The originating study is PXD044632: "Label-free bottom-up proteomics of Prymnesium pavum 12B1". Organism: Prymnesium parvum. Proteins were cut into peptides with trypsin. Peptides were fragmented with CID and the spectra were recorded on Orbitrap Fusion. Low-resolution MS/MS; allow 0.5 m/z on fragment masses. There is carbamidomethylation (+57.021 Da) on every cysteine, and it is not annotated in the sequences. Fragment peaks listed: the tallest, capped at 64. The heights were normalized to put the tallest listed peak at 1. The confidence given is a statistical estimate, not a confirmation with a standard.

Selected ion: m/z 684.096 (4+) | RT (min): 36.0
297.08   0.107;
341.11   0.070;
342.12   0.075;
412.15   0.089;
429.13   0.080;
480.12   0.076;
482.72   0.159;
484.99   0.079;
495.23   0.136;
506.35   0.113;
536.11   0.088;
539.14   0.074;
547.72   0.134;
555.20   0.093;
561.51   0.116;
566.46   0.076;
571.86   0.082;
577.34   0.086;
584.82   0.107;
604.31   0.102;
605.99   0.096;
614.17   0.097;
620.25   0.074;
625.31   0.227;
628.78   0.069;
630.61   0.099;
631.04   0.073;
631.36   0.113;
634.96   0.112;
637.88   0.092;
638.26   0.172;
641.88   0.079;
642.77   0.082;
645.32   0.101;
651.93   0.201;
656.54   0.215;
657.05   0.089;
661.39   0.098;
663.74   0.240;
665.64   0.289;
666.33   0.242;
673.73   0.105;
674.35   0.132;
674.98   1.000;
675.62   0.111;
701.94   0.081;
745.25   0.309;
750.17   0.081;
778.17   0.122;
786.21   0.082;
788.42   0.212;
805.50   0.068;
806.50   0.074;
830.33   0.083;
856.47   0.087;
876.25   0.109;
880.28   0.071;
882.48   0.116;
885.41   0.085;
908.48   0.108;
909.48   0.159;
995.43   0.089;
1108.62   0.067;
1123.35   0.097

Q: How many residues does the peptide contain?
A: It contains 26 residues.

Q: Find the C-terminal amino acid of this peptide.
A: K = lysine.

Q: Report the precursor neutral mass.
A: Multiplying (m/z − 1.00728) by 4 gives a neutral mass of 2732.355 Da.

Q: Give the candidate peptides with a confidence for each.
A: KGSEVEDPQTSPDKGTLPGNAPQRPK - 99%

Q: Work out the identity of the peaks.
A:
y16+++ 555.20
y5 625.31
b7 or y21+++ 745.25
b14++ 750.17
y22+++ or b15++ 778.17
y15++ 788.42
y17++ 882.48
b17++ 885.41
y19++ 995.43

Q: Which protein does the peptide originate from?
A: Protein kinase domain-containing protein (AB1Y20_017668, A0AB34JP28), residues 640 to 665.

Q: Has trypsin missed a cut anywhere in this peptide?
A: Yes: after K1 and K14 (2 in all).

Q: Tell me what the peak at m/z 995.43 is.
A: m/z 995.43 represents y19++, namely the last 19 residues (PQTSPDKGTLPGNAPQRPK), charge 2+.